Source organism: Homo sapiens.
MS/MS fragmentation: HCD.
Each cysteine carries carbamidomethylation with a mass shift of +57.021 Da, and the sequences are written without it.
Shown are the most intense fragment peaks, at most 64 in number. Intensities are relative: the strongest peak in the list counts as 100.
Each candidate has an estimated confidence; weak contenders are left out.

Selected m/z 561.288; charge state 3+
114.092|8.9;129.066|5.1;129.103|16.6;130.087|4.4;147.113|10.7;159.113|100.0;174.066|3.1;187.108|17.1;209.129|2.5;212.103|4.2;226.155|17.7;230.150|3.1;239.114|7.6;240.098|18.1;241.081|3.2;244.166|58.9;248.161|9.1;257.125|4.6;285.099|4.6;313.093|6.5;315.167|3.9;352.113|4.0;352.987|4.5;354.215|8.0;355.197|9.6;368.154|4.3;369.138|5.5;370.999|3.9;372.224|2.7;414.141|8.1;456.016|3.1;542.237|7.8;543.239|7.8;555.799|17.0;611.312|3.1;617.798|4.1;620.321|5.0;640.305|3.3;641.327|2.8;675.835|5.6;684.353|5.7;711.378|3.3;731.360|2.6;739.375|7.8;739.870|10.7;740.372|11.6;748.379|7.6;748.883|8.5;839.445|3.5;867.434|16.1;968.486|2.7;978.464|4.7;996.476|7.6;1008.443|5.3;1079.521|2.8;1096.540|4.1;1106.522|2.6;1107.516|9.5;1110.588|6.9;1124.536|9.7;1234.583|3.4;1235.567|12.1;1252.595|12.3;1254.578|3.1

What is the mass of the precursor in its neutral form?
Mass (neutral) 1680.842 Da, computed as (m/z − 1.00728) × 3.

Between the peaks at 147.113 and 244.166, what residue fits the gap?
The gap equals 97.053 and corresponds to proline (P), which has a residue mass of 97.053.

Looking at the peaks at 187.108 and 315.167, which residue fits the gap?
The step is 128.059; glutamine (Q) has residue mass 128.059 and matches it.

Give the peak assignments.
129.10 -> y1-H2O, 130.09 -> y1-NH3, 147.11 -> y1, 159.11 -> a2, 187.11 -> b2, 226.16 -> y2-H2O, 244.17 -> y2, 257.13 -> int QQ, 315.17 -> b3, 354.22 -> y3-H2O, 355.20 -> y3-NH3, 372.22 -> y3, 555.80 -> y9²⁺, 611.31 -> y10-H2O²⁺, 620.32 -> y10²⁺, 640.31 -> int PEREQ, 675.84 -> y11-NH3²⁺, 684.35 -> y11²⁺, 739.38 -> y12-H2O²⁺, 739.87 -> y12-NH3²⁺, 740.37 -> y12-NH3²⁺ M+1, 748.38 -> y12²⁺, 748.88 -> y12²⁺ M+1, 1110.59 -> y9

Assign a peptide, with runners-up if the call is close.
1. SVQQEPEREQVQPK | 0.99